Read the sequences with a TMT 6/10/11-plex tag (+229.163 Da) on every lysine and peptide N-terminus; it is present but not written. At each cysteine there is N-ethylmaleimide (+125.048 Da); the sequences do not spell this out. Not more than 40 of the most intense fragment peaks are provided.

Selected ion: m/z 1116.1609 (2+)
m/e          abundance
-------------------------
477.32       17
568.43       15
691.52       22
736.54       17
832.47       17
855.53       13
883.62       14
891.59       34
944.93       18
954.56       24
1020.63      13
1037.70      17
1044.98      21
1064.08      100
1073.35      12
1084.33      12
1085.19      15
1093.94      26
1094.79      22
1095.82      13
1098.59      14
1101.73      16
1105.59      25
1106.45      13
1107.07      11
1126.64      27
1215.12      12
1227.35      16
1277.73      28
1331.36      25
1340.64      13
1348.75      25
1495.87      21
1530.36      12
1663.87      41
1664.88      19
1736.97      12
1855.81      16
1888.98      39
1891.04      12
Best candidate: IGPAPAFAGDTISLTITK 99%
Calculated mass: 2230.2979 Da | Mass error: +4.2 ppm | Matched intensity: 59% | Bond coverage: 10 of 17 | Source protein: Fibulin-2 (Fbln2, P37889) | Residues: 1143-1160 | Order taken from the database: G2-A4, P5-A6, G9-D10, T11-I12, S13-L14, T15-I16
Peaks accounted for: y2 477.32; b4 568.43; y4 691.52; b6 736.54; y14++ 832.47; a7 855.53; b7 883.62; y6 891.59; y17++ 944.93; b8 954.56; a10 1098.59; y8 1105.59; y8 13C 1106.45; p-H2O++ 1107.07; b10 1126.64; y10 1277.73; b12 1340.64; y11 1348.75; y12 1495.87; y14 1663.87; y14 13C 1664.88; b16-H2O 1736.97; b17 1855.81; y17 1888.98

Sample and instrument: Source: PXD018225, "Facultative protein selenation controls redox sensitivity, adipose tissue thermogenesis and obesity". Origin (species): Mus musculus. The protease here was trypsin. Instrument: LTQ Orbitrap Velos, CID. Fragment m/z values are accurate only to about 0.5.